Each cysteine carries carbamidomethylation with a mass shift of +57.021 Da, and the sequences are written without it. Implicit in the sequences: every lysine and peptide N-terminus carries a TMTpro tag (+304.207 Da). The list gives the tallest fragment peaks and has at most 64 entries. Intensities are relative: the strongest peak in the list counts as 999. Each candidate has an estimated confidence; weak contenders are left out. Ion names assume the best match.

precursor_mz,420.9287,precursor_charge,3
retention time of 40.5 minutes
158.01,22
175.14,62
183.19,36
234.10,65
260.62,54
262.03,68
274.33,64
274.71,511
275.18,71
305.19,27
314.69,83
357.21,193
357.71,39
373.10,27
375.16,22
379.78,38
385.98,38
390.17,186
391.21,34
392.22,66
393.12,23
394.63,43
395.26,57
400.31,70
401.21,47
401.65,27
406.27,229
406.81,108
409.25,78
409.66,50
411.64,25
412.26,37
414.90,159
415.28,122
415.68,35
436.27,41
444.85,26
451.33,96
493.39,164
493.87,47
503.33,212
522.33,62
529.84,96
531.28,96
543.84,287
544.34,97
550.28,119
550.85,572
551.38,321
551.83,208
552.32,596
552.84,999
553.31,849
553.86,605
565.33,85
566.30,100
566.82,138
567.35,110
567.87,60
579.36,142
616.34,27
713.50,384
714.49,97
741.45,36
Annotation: {"175.14": "y1+", "274.71": "b2++", "357.21": "y6++", "379.78": "b4++", "390.17": "y3+", "391.21": "y3+ isotope", "392.22": "b1+", "393.12": "b1+ isotope", "414.90": "precursor-H2O+++", "436.27": "b5++", "493.39": "b6++", "503.33": "y4+", "531.28": "b2-NH3+", "543.84": "b7++", "616.34": "y5+", "713.50": "y6+", "714.49": "y6+ isotope"}
Peptide: SRPIINTR
Match confidence: confident, 99%
Other possibilities: none in contention
Mods: only the fixed ones; Molecular formula: C48[13C]7H98N16[15N]2O15; Calculated mass: 1259.7635 Da; Error: +0.6 ppm; Intensity explained: 27%; Bonds covered: 7 of 7; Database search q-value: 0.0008; Neutral mass: 1259.764 Da

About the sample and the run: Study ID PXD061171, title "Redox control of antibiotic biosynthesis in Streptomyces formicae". The sample was obtained from Streptomyces formicae. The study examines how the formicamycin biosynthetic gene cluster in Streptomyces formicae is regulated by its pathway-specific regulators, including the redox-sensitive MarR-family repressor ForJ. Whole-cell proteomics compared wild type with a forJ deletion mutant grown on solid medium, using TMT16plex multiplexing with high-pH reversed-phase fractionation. Sample conditions: material: whole-cell biomass; medium: SFM agar; time: 5 days growth. Enzyme: trypsin. Data were collected with CID fragmentation on Orbitrap Eclipse. Fragment tolerance: 0.5 m/z.